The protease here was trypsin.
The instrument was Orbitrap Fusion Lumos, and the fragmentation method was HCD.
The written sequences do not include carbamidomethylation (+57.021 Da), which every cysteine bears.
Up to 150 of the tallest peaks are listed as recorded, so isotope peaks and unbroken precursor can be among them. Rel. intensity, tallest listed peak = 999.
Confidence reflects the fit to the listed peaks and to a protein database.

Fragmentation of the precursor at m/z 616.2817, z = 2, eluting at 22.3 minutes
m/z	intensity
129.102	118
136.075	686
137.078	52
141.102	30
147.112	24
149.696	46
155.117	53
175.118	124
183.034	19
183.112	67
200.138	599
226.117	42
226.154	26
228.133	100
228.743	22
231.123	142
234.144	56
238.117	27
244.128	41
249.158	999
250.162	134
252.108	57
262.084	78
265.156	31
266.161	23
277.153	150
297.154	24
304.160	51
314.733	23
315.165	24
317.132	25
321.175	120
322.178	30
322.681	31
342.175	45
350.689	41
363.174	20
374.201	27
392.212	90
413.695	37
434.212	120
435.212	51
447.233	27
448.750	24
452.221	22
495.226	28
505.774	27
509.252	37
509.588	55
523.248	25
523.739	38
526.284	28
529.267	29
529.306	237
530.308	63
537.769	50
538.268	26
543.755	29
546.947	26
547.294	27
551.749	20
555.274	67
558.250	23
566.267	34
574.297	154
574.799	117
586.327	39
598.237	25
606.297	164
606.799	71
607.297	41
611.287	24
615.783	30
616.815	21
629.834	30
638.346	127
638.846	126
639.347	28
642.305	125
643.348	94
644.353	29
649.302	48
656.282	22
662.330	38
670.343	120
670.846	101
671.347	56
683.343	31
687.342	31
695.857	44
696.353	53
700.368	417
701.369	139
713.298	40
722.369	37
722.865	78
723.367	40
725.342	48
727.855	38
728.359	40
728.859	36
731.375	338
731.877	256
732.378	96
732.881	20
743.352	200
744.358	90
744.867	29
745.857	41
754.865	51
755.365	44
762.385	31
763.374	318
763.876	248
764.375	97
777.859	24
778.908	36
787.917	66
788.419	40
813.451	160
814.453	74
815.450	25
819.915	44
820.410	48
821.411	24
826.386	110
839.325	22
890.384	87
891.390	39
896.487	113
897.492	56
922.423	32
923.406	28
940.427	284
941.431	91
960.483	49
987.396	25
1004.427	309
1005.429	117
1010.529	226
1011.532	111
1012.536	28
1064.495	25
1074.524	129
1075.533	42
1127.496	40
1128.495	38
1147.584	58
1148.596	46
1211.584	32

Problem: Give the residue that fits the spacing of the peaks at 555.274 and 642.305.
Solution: Gap: 87.031 | Match: serine (S) | Residue mass: 87.032

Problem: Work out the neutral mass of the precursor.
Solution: 1230.549 Da, calculated as (m/z − 1.00728) × 2.

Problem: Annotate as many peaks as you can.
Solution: 129.10: y1-H2O | 136.08: Y immonium | 137.08: Y immonium isotope | 147.11: y1 | 200.14: a2 | 228.13: b2 | 234.14: y2 | 321.18: y3 | 322.18: y3 isotope | 342.18: b3 | 363.17: y7-H2O++ | 374.20: y4-H2O | 392.21: y4 | 555.27: y5 | 642.31: y6 | 725.34: y7-H2O | 743.35: y7 | 744.36: y7 isotope | 826.39: y8-CH4SO | 890.38: y8 | 891.39: y8 isotope | 940.43: y9-CH4SO | 941.43: y9-CH4SO isotope | 987.40: y9-NH3 | 1004.43: y9 | 1005.43: y9 isotope

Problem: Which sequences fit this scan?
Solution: NINM[Oxidation]TSYASSK, very strong

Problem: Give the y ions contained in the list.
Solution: y1, y2, y3, y4, y5, y6, y7, y8 and y9.

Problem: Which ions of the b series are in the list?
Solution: b2 and b3.

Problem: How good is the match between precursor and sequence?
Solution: The error is -5.0 ppm, given a calculated m/z of 616.2848.